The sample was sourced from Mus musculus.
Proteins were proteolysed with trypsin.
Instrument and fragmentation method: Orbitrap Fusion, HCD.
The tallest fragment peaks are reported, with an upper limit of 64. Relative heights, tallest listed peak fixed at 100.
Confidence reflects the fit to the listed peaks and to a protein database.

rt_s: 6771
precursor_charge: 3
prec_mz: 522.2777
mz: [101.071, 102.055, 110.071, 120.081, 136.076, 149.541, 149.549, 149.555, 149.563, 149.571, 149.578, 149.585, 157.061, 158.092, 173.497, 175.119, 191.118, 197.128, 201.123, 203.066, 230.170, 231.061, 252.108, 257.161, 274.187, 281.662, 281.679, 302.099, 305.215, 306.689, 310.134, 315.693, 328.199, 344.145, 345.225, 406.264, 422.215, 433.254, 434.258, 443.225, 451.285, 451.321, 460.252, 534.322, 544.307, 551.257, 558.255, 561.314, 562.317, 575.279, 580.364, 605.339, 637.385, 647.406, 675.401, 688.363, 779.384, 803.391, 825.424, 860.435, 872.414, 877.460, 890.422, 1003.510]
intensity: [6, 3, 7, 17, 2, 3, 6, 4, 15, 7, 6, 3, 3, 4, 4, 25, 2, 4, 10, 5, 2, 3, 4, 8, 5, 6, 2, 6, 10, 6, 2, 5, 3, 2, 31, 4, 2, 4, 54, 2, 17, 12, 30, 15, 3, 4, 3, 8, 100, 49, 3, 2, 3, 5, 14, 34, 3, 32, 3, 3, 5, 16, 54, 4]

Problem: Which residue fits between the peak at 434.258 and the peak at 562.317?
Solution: The residue matching the gap of 128.059 is glutamine (Q), residue mass 128.059.

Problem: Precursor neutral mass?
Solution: (m/z − 1.00728) × 3 = 1563.811 Da.

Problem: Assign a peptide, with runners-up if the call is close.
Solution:
#1 [+304.2071]-EQISDIDDAVR	99%

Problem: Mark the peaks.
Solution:
ion	m/z
y1	175.119
y2	274.187
y3	345.225
y4	460.252
y5	575.279
y6	688.363
y7	803.391
y8	890.422
y9	1003.510
b1	434.258
b2	562.317
b3	675.401
b5	877.460
y1-NH3	158.092
y2-NH3	257.161
y3-NH3	328.199
y4-NH3	443.225
y5-NH3	558.255
y8-H2O	872.414
b2-H2O	544.307
b5-NH3	860.435
a1	406.264
a2	534.322
a3	647.406
int IS	201.123
int SD	203.066
int DD	231.061
int DDA	302.099
int DID	344.145
immonium Q	101.071
immonium E	102.055
cleaved tag	305.215

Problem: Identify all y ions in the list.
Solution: y1, y2, y3, y4, y5, y6, y7, y8 and y9.